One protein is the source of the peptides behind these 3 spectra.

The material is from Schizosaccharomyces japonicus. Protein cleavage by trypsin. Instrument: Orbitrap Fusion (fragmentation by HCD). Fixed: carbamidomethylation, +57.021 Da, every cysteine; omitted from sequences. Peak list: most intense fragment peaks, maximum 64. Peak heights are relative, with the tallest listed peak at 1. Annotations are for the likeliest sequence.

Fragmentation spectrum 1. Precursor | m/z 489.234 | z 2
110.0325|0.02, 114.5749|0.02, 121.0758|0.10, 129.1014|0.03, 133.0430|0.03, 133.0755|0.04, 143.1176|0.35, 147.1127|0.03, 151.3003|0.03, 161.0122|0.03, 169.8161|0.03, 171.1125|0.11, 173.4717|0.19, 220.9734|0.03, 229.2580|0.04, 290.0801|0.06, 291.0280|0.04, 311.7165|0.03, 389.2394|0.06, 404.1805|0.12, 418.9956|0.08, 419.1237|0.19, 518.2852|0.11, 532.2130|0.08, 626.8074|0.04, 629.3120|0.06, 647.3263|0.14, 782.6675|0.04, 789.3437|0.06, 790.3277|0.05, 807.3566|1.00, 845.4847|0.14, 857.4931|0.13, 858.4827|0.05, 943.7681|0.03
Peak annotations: 147.1127 y1 +K | 389.2394 y3 +LE | 518.2852 y4 +E | 647.3263 y5 +E | 807.3566 y6 +C | 404.1805 y6^2+ | 171.1125 b2 +AV | 129.1014 y1-H2O | 629.3120 y5-H2O | 789.3437 y6-H2O | 790.3277 y6-NH3 | 143.1176 a2 | 290.0801 CE internal | 419.1237 CEE internal | 133.0430 imm C(cam)
Top candidate: AVCEELEK, 99%

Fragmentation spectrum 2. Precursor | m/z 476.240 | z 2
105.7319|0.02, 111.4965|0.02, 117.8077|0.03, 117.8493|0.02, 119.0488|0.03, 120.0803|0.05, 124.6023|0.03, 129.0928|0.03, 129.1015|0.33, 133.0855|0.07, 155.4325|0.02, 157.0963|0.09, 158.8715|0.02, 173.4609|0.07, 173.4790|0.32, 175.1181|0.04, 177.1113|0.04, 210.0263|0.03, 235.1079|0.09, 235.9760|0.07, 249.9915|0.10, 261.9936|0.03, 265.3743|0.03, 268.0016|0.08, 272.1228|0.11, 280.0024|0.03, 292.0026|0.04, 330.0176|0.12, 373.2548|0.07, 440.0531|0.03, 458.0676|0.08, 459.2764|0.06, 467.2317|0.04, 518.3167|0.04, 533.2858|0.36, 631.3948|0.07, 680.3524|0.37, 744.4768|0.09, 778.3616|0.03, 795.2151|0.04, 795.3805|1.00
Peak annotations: 175.1181 y1 +R | 373.2548 y3 +VV | 533.2858 y4 +C | 680.3524 y5 +F | 795.3805 y6 +D | 157.0963 b2 +GV | 272.1228 b3 +D | 129.1015 a2 | 467.2317 precursor-H2O^2+ | 120.0803 imm F
Top candidate: GVDFCVVR, 99%

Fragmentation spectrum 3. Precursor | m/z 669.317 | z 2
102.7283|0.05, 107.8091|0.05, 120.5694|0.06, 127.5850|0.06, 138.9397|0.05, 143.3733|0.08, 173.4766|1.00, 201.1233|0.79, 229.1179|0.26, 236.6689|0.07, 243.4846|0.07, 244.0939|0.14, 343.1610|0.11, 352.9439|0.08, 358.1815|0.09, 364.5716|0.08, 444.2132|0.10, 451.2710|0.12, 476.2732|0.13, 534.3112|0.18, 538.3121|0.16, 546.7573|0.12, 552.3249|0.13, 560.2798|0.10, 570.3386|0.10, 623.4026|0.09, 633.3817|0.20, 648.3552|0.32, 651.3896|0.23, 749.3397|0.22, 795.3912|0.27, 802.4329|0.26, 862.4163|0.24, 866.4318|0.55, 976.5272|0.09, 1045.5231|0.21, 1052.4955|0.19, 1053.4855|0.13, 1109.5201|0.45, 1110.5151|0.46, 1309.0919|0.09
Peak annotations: 476.2732 y4 | 648.3552 y6 +TA | 795.3912 y7 +M[Oxidation] | 866.4318 y8 +A | 1052.4955 y10 +GE | 1109.5201 y11 +G | 229.1179 b2 +DL | 343.1610 b4 +GG | 802.4329 y8-CH4SO | 1045.5231 y11-CH4SO | 546.7573 y11-NH3^2+ | 201.1233 a2 | 244.0939 GGE internal | 1110.5151 y11 isotope
Top candidate: DLGGEAM[Oxidation]TADITK, 99%

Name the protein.
3-isopropylmalate dehydrogenase (leu1, B6K4K0).

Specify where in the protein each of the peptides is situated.
GVDFCVVR (129-136), DLGGEAMTADITK (350-362), AVCEELEK (363-370).

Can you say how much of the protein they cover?
A total of 29 of 372 residues (8%).